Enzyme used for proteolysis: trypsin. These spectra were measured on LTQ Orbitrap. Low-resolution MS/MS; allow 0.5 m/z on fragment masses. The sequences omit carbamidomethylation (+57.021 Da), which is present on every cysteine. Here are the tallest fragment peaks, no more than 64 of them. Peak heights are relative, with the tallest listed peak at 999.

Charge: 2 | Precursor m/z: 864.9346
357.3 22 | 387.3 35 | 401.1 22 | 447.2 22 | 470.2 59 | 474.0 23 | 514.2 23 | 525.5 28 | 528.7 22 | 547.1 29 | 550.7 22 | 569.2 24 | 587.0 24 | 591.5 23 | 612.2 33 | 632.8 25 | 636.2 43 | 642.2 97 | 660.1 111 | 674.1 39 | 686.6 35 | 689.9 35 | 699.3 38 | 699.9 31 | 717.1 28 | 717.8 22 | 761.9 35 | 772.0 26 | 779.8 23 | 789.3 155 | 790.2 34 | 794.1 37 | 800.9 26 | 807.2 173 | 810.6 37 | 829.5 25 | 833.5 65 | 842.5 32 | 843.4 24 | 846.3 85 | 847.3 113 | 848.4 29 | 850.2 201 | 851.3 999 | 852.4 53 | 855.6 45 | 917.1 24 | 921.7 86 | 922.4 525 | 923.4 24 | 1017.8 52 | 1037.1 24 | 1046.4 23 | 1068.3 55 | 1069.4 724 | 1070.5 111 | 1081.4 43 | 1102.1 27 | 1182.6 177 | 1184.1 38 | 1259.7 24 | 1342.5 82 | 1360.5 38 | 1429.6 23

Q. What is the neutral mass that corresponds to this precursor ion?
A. The calculation (m/z − 1.00728) × 2 returns 1727.855 Da.

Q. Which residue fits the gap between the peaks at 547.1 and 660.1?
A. The spacing comes out at 113.0. That corresponds to leucine or isoleucine (L/I), residue mass 113.1.

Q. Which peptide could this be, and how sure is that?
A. {"LGESCIFAPANVTSEK(+6)": "99%"}

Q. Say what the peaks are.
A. 470.2 is y4 | 547.1 is b5 | 569.2 is y5 | 642.2 is b6-H2O | 660.1 is b6 | 779.8 is y14^2+ | 789.3 is b7-H2O | 807.2 is b7 | 850.2 is a8 | 851.3 is y8 | 852.4 is y8 13C | 922.4 is y9 | 923.4 is y9 13C | 1046.4 is b10 | 1069.4 is y10 | 1070.5 is y10 13C | 1182.6 is y11 | 1342.5 is y12 | 1360.5 is b13